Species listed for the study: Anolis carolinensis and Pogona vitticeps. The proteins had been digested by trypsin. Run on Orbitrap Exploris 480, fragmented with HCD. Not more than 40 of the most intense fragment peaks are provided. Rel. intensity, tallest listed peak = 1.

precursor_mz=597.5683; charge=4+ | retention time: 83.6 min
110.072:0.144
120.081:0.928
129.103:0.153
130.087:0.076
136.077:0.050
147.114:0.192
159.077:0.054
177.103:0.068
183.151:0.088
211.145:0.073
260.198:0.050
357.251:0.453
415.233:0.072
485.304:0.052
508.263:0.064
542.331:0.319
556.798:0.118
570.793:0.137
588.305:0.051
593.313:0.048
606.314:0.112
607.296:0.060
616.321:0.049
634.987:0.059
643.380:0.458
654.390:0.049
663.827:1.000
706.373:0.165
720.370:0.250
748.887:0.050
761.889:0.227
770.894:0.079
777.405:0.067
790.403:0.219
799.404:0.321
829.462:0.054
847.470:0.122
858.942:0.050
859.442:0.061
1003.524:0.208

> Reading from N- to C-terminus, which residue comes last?
Residue: lysine (K).

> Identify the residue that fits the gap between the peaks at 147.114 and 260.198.
Observed 113.084, residue mass 113.084, matched to leucine or isoleucine (L/I).

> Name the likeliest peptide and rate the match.
LGIRDVFSDHADLTGFTGQPLK
Confidence: 99%
Runners-up: nothing close

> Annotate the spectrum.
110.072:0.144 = imm(H)
120.081:0.928 = imm(F)
129.103:0.153 = y1-H2O
130.087:0.076 = y1-NH3
136.077:0.050 = unknown
147.114:0.192 = y1
159.077:0.054 = TG internal
177.103:0.068 = unknown
183.151:0.088 = PL-CO internal
211.145:0.073 = PL internal
260.198:0.050 = y2
357.251:0.453 = y3
415.233:0.072 = y8-H2O++
485.304:0.052 = unknown
508.263:0.064 = unknown
542.331:0.319 = y5
556.798:0.118 = unknown
570.793:0.137 = b10++
588.305:0.051 = unknown
593.313:0.048 = parent-NH3++++
606.314:0.112 = b11++
607.296:0.060 = unknown
616.321:0.049 = unknown
634.987:0.059 = b18+++
643.380:0.458 = y6
654.390:0.049 = b6
663.827:1.000 = b12++
706.373:0.165 = unknown
720.370:0.250 = b13++
748.887:0.050 = unknown
761.889:0.227 = b14-H2O++
770.894:0.079 = b14++
777.405:0.067 = unknown
790.403:0.219 = b15-H2O++
799.404:0.321 = b15++
829.462:0.054 = y8-H2O
847.470:0.122 = y8
858.942:0.050 = unknown
859.442:0.061 = unknown
1003.524:0.208 = b9